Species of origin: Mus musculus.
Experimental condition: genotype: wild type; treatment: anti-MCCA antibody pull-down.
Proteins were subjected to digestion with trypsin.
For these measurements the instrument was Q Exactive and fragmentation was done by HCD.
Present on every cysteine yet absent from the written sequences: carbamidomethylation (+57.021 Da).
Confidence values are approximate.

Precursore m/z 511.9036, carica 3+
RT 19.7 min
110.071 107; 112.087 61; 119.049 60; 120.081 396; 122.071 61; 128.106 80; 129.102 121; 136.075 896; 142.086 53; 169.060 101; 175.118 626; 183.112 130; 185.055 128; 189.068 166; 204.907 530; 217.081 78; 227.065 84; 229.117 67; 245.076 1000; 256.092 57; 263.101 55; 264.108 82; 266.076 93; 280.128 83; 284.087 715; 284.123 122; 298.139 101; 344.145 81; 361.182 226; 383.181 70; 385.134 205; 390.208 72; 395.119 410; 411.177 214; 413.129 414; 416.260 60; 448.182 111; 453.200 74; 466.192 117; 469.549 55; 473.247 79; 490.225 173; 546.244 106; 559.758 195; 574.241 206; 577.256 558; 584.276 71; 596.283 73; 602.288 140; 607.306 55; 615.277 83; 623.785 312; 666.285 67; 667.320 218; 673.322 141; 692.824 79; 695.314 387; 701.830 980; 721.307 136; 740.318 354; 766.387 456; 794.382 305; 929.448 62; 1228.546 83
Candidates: no peptide assigned
Measured neutral mass: 1532.689 Da